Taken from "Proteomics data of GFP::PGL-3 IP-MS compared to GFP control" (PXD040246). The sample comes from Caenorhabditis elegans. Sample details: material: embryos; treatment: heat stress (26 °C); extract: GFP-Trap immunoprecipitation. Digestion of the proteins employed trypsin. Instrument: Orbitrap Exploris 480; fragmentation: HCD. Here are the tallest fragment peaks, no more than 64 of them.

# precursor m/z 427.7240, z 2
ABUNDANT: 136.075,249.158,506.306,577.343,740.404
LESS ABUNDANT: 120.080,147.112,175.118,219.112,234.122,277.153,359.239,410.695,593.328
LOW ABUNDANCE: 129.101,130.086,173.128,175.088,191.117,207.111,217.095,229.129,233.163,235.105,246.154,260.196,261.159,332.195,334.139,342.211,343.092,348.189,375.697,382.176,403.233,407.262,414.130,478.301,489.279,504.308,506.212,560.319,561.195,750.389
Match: NFDAFLK (high)
Modified residues: none; Calculated monoisotopic mass: 853.4334 Da; Precursor mass error: +0.1 ppm; Matched intensity: 10%; Source protein: Probable protein disulfide-isomerase A4 (C14B9.2, P34329); Location: 45-51; Taxon: Caenorhabditis elegans; Observed mass: 853.433 Da; Order not shown by the fragments: N1-F2
Matched peaks:
147.112	y1
260.196	y2
407.262	y3
478.301	y4
593.328	y5
129.101	y1-H2O
130.086	y1-NH3
234.122	a2
120.080	imm F